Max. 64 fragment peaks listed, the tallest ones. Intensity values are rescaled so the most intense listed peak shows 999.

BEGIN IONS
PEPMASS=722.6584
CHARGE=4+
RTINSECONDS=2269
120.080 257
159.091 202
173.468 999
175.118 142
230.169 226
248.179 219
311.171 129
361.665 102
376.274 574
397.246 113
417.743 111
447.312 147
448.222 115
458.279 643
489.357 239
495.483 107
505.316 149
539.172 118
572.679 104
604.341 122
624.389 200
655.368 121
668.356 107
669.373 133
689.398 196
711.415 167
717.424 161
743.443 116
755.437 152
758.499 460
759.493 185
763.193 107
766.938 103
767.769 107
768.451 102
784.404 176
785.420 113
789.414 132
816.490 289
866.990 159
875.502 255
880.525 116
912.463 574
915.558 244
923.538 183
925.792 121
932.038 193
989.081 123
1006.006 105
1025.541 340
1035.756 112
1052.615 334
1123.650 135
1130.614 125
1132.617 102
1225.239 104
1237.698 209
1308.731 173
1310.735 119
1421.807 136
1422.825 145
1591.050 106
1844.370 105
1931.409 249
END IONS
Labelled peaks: [(175.12, "y1"), (604.34, "y5"), (717.42, "y6"), (816.49, "y7"), (915.56, "y8"), (1052.62, "y9"), (1123.65, "y10"), (1237.70, "y11"), (1308.73, "y12"), (1421.81, "y13"), (711.42, "y13 2+"), (875.50, "y16 2+"), (932.04, "y17 2+"), (458.28, "b2"), (669.37, "b4"), (784.40, "b5"), (912.46, "b6"), (1025.54, "b7"), (866.99, "y16-NH3 2+"), (923.54, "y17-NH3 2+"), (230.17, "intact tag")]
Proposed sequence: (+229.16)-LDPNDQLINTLLANAHVVLQLSTR
Posterior probability: 99%
Modified residues: a TMT 6/10/11-plex tag on the N-terminus; Molecular formula: C124[13C]4H216N35[15N]O39; Calculated monoisotopic mass: 2886.6130 Da; Precursor mass error: -2.9 ppm; Explained intensity: 40%; Bond coverage: 16 of 23; Taxon: Chaetomium thermophilum

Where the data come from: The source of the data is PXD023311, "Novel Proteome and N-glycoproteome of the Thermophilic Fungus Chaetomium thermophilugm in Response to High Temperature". The sample originates from Thermochaetoides thermophila. Proteolytic enzyme: trypsin. Acquisition details: instrument Q Exactive Plus, fragmentation HCD.